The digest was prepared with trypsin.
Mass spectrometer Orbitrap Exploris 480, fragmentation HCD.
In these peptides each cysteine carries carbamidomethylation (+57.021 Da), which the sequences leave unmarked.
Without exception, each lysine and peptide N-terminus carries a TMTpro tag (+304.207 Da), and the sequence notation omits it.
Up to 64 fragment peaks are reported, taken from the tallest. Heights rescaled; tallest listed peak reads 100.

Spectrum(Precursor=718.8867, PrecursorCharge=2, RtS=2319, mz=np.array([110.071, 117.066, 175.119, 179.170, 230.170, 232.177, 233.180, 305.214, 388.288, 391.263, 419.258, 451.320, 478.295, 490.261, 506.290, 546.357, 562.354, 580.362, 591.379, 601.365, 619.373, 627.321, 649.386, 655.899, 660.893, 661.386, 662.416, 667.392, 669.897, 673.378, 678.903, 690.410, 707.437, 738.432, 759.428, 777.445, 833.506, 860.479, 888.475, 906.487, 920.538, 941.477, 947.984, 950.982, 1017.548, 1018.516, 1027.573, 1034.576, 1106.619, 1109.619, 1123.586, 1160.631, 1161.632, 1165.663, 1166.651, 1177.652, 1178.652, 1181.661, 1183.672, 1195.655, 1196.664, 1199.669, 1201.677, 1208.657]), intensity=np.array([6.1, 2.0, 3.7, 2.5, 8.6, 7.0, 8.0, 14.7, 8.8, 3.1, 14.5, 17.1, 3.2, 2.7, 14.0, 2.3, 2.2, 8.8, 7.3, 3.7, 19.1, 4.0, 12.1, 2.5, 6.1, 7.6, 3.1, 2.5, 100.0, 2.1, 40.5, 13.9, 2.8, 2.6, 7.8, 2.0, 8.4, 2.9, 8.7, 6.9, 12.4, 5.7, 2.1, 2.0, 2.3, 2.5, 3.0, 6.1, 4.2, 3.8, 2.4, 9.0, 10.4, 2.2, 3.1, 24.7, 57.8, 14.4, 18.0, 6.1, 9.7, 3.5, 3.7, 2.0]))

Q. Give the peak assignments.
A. 451.320 y(1) +K, 580.362 y(2) +E, 1018.516 y(6), 419.258 b(1) +N, 506.290 b(2) +S, 619.373 b(3) +L, 690.410 b(4) +A, 562.354 y(2)-H2O, 649.386 y(3)-H3PO4, 833.506 y(5)-H3PO4, 920.538 y(6)-H3PO4, 601.365 b(3)-H2O, 673.378 b(4)-NH3, 759.428 b(5)-H3PO4, 888.475 b(6)-H3PO4, 391.263 a(1), 478.295 a(2), 591.379 a(3), 662.416 a(4), 669.897 parent-H3PO4++, 305.214 intact tag

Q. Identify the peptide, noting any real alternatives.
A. NSLAS[Phospho]EK
Certainty: 99%

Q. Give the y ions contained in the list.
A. y1, y2 and y6.

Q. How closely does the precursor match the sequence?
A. The calculated m/z is 718.8857, so the error is +1.4 ppm.

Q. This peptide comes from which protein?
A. TBC1 domain family member 4 (TBC1D4, O60343), residues 596 to 602.